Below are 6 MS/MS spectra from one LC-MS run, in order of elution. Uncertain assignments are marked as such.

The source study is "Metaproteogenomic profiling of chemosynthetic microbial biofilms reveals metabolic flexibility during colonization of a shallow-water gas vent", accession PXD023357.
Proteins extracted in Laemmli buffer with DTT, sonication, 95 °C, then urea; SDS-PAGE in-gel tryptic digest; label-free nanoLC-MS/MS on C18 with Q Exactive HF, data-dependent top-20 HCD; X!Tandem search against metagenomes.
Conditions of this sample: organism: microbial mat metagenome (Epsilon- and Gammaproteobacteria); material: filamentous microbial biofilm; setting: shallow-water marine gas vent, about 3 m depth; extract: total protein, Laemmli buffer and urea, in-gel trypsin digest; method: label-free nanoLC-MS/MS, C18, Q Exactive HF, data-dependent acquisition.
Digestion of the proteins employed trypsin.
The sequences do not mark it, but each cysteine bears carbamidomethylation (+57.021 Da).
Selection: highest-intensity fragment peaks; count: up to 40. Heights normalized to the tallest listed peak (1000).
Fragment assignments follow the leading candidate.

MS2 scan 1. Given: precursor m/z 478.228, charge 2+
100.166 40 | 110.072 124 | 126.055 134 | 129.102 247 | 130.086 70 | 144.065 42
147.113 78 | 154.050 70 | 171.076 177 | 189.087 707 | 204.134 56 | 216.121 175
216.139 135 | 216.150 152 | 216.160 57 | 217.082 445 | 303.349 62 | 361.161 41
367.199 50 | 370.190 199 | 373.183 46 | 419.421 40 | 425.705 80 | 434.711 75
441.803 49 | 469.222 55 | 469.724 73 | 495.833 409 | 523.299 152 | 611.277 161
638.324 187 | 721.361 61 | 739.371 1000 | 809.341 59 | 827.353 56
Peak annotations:
m/z 147.11: y1+ +K
m/z 204.13: y2+ +G
m/z 367.20: y3+ +Y
m/z 523.30: y4+ +R
m/z 638.32: y5+ +D
m/z 739.37: y6+ +T
m/z 370.19: y6++
m/z 434.71: y7++ +E
m/z 217.08: b2+ +SE
m/z 809.34: b7+
m/z 129.10: y1-H2O+
m/z 130.09: y1-NH3+
m/z 721.36: y6-H2O+
m/z 425.71: y7-H2O++
m/z 189.09: a2+
m/z 469.22: parent-H2O++
m/z 373.18: int TDR
ID: SETDRYGK, 99%
Mods: none
Calculated monoisotopic mass: 954.4407 Da
Intensity explained: 64%
Observed mass: 954.441 Da

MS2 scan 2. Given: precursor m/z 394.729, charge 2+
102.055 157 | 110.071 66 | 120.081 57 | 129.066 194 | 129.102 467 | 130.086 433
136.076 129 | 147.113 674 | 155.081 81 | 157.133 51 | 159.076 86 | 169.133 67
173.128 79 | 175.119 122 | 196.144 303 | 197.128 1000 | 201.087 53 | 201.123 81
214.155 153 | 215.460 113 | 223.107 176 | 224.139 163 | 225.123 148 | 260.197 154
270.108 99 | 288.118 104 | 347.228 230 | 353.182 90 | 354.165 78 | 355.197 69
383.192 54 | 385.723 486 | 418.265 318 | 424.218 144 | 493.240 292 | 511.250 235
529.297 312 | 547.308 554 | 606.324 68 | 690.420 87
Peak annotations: none
ID: unidentified
Observed mass: 787.443 Da

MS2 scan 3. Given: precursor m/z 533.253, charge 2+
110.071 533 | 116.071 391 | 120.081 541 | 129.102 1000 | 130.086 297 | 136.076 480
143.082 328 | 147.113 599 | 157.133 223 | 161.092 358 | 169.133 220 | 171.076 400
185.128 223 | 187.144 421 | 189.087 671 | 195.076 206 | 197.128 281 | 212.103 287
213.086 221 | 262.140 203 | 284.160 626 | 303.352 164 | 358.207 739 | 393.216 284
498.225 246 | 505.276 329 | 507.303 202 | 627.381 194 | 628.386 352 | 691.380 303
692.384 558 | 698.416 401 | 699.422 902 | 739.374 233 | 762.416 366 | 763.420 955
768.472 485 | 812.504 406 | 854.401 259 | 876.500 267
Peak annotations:
m/z 147.11: y1+ +K
m/z 358.21: y3+ +PN
m/z 505.28: y4+ +F
m/z 739.37: y6+ +FS
m/z 854.40: y7+ +D
m/z 212.10: b2+ +NP
m/z 129.10: y1-H2O+
m/z 130.09: y1-NH3+
m/z 195.08: b2-NH3+
m/z 120.08: imm(F)
ID: NPDFSFPNK, 90%
Mods: none
Calculated monoisotopic mass: 1064.4927 Da
Intensity explained: 28%
Observed mass: 1064.491 Da

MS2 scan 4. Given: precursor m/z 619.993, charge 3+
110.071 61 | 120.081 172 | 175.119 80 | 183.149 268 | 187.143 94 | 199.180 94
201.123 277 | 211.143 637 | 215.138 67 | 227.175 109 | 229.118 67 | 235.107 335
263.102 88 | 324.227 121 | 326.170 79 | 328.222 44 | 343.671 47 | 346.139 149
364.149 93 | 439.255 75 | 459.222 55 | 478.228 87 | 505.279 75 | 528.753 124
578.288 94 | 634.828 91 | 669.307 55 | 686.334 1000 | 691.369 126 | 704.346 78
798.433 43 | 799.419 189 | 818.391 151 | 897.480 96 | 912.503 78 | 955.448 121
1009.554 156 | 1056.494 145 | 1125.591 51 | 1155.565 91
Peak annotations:
m/z 175.12: y1+ +R
m/z 704.35: y6+
m/z 818.39: y7+ +N
m/z 955.45: y8+ +H
m/z 478.23: y8++
m/z 1056.49: y9+ +T
m/z 528.75: y9++
m/z 1155.57: y10+ +V
m/z 578.29: y10++
m/z 634.83: y11++ +I
m/z 691.37: y12++ +L
m/z 798.43: y14++ +TI
m/z 263.10: b2+ +DF
m/z 364.15: b3+ +T
m/z 346.14: b3-H2O+
m/z 459.22: b4-H2O+
m/z 235.11: a2+
m/z 328.22: int TIL
m/z 110.07: imm(H)
m/z 120.08: imm(F)
ID: DFTILIVTHNMQQAAR, 99%
Mods: none
Calculated monoisotopic mass: 1856.9567 Da
Intensity explained: 38%
Observed mass: 1856.957 Da

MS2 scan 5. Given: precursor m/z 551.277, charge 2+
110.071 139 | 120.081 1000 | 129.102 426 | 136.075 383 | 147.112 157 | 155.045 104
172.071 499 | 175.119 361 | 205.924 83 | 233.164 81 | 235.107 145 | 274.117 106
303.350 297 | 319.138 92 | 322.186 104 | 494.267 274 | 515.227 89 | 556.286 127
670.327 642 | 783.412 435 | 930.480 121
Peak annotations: none
ID: no reliable match
Observed mass: 1100.539 Da

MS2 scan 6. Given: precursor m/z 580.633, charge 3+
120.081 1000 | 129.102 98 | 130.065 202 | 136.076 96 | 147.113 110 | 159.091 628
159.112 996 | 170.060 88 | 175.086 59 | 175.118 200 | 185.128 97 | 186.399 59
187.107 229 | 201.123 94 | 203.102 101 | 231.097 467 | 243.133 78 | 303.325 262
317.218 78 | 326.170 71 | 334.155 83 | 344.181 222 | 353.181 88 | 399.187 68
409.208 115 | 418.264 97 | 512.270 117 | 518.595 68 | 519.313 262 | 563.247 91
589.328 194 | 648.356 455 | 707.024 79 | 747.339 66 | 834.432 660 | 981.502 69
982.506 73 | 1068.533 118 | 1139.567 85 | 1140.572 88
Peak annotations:
m/z 147.11: y1+ +K
m/z 317.22: y3+ +GL
m/z 159.11: y3++
m/z 418.26: y4+ +T
m/z 519.31: y5+ +T
m/z 648.36: y6+ +E
m/z 834.43: y7+ +W
m/z 981.50: y8+ +F
m/z 1068.53: y9+ +S
m/z 201.12: b2+ +SI
m/z 129.10: y1-H2O+
m/z 409.21: y7-NH3++
m/z 185.13: int LA
m/z 203.10: int TT
m/z 231.10: int ET
m/z 243.13: int EL
m/z 334.16: int FW
m/z 120.08: imm(F)
m/z 159.09: imm(W)
m/z 982.51: y8+ isotope
ID: SIGELATSFWETTGLK, 99%
Mods: none
Calculated monoisotopic mass: 1738.8778 Da
Intensity explained: 70%
Observed mass: 1738.877 Da